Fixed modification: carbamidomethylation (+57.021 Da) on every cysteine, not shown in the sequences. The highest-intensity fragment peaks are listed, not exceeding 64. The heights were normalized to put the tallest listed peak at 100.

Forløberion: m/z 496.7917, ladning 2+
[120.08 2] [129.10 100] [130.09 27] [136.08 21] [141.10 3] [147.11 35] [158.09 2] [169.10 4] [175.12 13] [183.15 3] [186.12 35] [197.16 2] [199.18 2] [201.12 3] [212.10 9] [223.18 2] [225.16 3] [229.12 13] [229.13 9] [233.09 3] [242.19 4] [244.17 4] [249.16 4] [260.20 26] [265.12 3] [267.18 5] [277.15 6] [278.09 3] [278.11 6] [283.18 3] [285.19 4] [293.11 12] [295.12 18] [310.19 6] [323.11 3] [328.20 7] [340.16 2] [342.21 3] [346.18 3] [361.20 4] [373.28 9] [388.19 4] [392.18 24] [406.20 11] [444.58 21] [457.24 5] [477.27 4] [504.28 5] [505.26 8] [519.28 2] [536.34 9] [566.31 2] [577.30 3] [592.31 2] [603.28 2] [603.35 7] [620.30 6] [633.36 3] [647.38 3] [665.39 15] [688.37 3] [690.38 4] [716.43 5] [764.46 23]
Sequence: [Carbamyl]-GKVEYLLK
Conf.: 0.99
Formula: C46H77N11O13; Monoisotopic mass: 991.5702 Da; Bond coverage: 6 of 7; Protein match: Chromobox protein homolog 1 (CBX1, P83916); Protein positions: 34-41; Species: Homo sapiens
Peak labels:
[120.08 2](?) [129.10 100](y1-H2O) [130.09 27](y1-NH3) [136.08 21](imm Y) [141.10 3](?) [147.11 35](y1) [158.09 2](?) [169.10 4](?) [175.12 13](?) [183.15 3](?) [186.12 35](?) [197.16 2](?) [199.18 2](?) [201.12 3](?) [212.10 9](b2-NH3) [223.18 2](?) [225.16 3](?) [229.12 13](?) [229.13 9](b2) [233.09 3](?) [242.19 4](y2-H2O) [244.17 4](?) [249.16 4](?) [260.20 26](y2) [265.12 3](?) [267.18 5](?) [277.15 6](?) [278.09 3](?) [278.11 6](?) [283.18 3](?) [285.19 4](?) [293.11 12](?) [295.12 18](?) [310.19 6](b3-H2O) [323.11 3](?) [328.20 7](b3) [340.16 2](?) [342.21 3](?) [346.18 3](?) [361.20 4](?) [373.28 9](y3) [388.19 4](int. EYL-H2O) [392.18 24](int. VEY) [406.20 11](int. EYL) [444.58 21](?) [457.24 5](b4) [477.27 4](?) [504.28 5](?) [505.26 8](int. VEYL) [519.28 2](int. EYLL) [536.34 9](y4) [566.31 2](?) [577.30 3](?) [592.31 2](a5) [603.28 2](b5-NH3) [603.35 7](?) [620.30 6](b5) [633.36 3](?) [647.38 3](y5-H2O) [665.39 15](y5) [688.37 3](?) [690.38 4](?) [716.43 5](?) [764.46 23](y6)

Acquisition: Source species: Homo sapiens. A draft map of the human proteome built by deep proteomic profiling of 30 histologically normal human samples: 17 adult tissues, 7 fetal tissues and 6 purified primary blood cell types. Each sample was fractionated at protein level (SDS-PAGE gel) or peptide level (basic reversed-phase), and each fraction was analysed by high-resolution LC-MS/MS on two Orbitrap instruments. Experimental condition: clinical group: histologically normal; time: adult; material: CD4+ T cells; extract: basic reversed-phase peptide fractionation; method: basic reversed-phase fractionation, LTQ Orbitrap Velos; fraction: 07. The proteins had been digested by trypsin. These are HCD spectra.